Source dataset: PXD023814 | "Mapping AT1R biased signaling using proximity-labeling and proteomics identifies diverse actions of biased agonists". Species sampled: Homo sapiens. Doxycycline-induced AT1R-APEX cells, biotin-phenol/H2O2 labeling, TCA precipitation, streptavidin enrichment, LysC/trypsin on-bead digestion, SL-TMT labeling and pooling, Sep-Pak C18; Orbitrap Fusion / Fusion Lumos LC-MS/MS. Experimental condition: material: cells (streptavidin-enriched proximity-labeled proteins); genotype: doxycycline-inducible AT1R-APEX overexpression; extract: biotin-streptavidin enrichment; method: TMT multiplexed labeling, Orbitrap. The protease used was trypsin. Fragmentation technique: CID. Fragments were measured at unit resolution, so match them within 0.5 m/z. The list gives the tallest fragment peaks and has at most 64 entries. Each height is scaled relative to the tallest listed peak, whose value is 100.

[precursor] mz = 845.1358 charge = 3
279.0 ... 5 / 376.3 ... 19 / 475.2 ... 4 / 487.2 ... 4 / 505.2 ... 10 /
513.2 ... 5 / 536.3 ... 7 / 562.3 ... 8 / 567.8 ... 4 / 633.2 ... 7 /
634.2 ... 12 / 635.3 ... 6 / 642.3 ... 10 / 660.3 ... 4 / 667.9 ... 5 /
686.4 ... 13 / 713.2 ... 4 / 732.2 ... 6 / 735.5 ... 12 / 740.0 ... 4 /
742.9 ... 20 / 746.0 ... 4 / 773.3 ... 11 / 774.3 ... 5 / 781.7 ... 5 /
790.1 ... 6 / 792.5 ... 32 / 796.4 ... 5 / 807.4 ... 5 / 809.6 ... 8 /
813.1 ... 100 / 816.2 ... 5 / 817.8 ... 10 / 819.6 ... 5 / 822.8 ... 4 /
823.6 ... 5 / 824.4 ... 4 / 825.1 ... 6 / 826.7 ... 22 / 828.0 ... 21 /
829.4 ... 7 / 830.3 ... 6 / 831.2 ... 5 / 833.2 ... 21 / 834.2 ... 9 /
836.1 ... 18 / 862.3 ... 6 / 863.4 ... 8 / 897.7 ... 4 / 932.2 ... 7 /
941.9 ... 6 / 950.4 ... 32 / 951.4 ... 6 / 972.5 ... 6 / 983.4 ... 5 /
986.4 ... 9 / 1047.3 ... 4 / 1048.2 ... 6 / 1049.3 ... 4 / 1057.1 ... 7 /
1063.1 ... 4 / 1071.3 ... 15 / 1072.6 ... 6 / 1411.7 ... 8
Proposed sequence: (+229.16)-SPVFIAQVGQDLVSQTEEK(+229.16) (0.99)
Calculated mass: 2532.3841 Da
Mass error: +0.6 ppm
Order taken from the database: S1-V3, A6-Q7, V8-D11
Peak assignments: 376.3: y1, 487.2: y2-H2O, 505.2: y2, 513.2: b3, 634.2: y3, 635.3: y3 isotope, 642.3: b4-H2O, 660.3: b4, 686.4: b11++, 735.5: y4, 742.9: b12++, 773.3: b5, 774.3: b5 isotope, 792.5: b13++, 836.1: b14++, 863.4: y5, 950.4: y6, 951.4: y6 isotope, 972.5: b7